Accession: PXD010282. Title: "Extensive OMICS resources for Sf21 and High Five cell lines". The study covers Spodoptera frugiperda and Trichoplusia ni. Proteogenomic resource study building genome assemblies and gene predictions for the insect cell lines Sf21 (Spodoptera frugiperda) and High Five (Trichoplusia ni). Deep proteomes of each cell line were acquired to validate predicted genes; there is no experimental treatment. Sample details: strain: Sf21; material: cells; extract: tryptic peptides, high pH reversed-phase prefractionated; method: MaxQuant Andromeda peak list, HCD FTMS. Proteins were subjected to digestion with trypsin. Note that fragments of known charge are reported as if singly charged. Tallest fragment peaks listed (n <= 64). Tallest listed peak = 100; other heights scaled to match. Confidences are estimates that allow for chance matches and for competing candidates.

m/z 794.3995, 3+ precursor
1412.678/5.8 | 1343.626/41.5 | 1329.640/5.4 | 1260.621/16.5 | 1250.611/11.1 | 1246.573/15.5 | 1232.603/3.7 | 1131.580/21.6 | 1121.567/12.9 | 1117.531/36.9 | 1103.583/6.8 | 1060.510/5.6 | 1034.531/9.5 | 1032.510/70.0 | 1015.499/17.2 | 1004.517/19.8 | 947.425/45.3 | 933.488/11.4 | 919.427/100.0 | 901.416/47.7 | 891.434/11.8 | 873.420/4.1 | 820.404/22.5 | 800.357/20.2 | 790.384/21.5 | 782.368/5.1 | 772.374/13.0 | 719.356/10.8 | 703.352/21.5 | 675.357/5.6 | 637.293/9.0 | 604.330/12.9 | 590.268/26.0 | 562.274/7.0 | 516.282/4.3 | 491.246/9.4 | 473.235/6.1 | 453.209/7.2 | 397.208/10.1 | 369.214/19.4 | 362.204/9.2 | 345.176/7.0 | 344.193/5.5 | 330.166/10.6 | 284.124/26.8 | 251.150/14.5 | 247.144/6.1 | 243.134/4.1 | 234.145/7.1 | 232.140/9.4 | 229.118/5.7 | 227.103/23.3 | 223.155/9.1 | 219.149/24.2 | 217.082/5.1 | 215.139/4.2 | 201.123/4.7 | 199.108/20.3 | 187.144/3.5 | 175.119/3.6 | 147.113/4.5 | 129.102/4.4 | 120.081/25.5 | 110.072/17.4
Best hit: HLSDHLSELVESTLTDLEQSK
Match confidence: 0.99
Not ruled out: none in contention
Mods: none
Molecular formula: C101H165N27O39
Precursor mass error: +0.4 ppm
From protein: SFRICE_036725 (SFRICE_036725, A0A2H1WIV0)
Position in protein: 6-26
Species: Spodoptera frugiperda
Measured neutral mass: 2380.177 Da
Identified fragments: imm. H at 110.072; y1-H2O at 129.102; y1 at 147.113; internal-TL-CO at 187.144; internal-LS at 201.123; internal-TL at 215.139; internal-SE at 217.082; a2 at 223.155; internal-VE at 229.118; y2 at 234.145; internal-EL at 243.134; b2 at 251.150; internal-LSE at 330.166; y3-H2O at 344.193; y3-NH3 at 345.176; y3 at 362.204; b4 at 453.209; y4-H2O at 473.235; y4 at 491.246; a5 at 562.274; b5 at 590.268; y5 at 604.330; a6 at 675.357; b6 at 703.352; y6 at 719.356; b7-H2O at 772.374; b7 at 790.384; y7 at 820.404; a8 at 891.434; b8-H2O at 901.416; b8 at 919.427; y8 at 933.488; a9 at 1004.517; b9 at 1032.510; y9 at 1034.531; a10 at 1103.583; y10 at 1121.567; b10 at 1131.580; y11-H2O at 1232.603; y11 at 1250.611; b11 at 1260.621; b12-H2O at 1329.640